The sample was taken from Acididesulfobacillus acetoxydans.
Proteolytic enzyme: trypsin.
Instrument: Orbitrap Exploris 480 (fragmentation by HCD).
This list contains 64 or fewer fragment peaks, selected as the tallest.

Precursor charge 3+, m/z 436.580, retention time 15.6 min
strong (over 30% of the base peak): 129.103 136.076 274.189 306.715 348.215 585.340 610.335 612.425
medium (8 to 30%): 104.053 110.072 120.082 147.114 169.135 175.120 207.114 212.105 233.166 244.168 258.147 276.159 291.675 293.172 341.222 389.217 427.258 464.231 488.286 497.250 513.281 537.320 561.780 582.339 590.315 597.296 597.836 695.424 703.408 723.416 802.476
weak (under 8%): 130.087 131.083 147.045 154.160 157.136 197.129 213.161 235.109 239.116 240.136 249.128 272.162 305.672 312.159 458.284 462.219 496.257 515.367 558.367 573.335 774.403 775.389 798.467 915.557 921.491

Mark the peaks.
  147.114 y1 +K
  276.159 y2 +E
  462.219 y4 +AD
  590.315 y5 +K
  703.408 y6 +L
  802.476 y7 +V
  915.557 y8 +I
  458.284 y8++
  537.320 y10++ +SA
  235.109 b2 +YA
  129.103 y1-H2O
  130.087 y1-NH3
  258.147 y2-H2O
  207.114 a2
  272.162 int(SAI)
  136.076 Imm-Y

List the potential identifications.
YASAIVLKADEK (near certain, 99%)
Likely co-fragmented peptide: IGGREPIPVDVR/3 at m/z 436.59, with y1 175.120, y2 274.189, y3 389.217, y4 488.286, b5 513.281, y5 585.340, b6 610.335